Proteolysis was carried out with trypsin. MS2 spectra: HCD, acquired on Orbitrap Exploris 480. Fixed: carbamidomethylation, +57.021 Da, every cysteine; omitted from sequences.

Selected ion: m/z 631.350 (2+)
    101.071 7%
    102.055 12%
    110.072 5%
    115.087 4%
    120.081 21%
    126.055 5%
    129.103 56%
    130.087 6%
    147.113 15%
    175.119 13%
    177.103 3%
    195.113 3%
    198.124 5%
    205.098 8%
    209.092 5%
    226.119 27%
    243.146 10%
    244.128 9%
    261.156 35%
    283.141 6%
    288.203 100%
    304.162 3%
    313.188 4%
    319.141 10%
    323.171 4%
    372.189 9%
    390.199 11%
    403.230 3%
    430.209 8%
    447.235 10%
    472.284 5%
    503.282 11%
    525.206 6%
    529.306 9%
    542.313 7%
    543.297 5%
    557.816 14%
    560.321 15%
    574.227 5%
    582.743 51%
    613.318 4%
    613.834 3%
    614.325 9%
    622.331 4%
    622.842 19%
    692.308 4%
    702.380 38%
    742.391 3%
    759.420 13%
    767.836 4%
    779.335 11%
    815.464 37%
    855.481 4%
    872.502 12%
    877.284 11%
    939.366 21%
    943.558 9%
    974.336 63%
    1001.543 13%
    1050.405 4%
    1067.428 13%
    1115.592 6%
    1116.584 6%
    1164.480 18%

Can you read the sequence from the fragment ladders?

For the precursor at m/z 631.350 in charge state 2+, the neutral mass is 1260.685 Da.

The y series goes from the C-terminus, and its starting value is water plus a proton (19.018):
y1 147.113: +128.095 = K
y2 261.156: +114.043 = N
y3 390.199: +129.043 = E
y4 503.282: +113.083 = L/I
y6 702.380: +199.098 = tentatively A + Q, order unknown
y7 815.464: +113.084 = L/I
y8 943.558: +128.094 = K
From the last y ion up to MH+: 318.13 = a gap that this step does not resolve

The b series is read from the N-terminus and starts from a proton (1.007):
b2 205.098: +204.091 = tentatively F + G, order unknown
b3 319.141: +114.043 = N
b4 447.235: +128.094 = K
b5 560.321: +113.086 = L/I
b7 759.420: +199.099 = tentatively A + Q, order unknown
b8 872.502: +113.082 = L/I
b9 1001.543: +129.041 = E
b10 1115.592: +114.049 = N
The gap from the last b ion to the whole peptide (MH+, less water) is 128.09, which corresponds to K

Sequence with mass gaps: {204.091}NKL{199.099}LENK. L = Leu or Ile.

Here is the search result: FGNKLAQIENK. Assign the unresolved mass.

204.091: FG, 204.090 by calculation
199.099: AQ, 199.096 by calculation
The whole peptide comes to 1260.683 Da, against 1260.685 measured.

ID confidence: high
Fragment annotation:
| m/z | ion |
|---|---|
| 101.071 | imm. Q |
| 102.055 | imm. E |
| 120.081 | imm. F |
| 129.103 | y1-H2O |
| 130.087 | y1-NH3 |
| 147.113 | y1 |
| 177.103 | a2 |
| 205.098 | b2 |
| 243.146 | y2-H2O |
| 244.128 | y2-NH3 |
| 261.156 | y2 |
| 313.188 | LAQ internal |
| 319.141 | b3 |
| 372.189 | y3-H2O |
| 390.199 | y3 |
| 430.209 | b4-NH3 |
| 447.235 | b4 |
| 472.284 | y8 2+ |
| 503.282 | y4 |
| 529.306 | y9 2+ |
| 542.313 | b5-H2O |
| 543.297 | b5-NH3 |
| 557.816 | y10 2+ |
| 560.321 | b5 |
| 614.325 | b6-NH3 |
| 622.842 | precursor-NH3 2+ |
| 702.380 | y6 |
| 742.391 | b7-NH3 |
| 759.420 | b7 |
| 815.464 | y7 |
| 855.481 | b8-NH3 |
| 872.502 | b8 |
| 943.558 | y8 |
| 1001.543 | b9 |
| 1115.592 | b10 |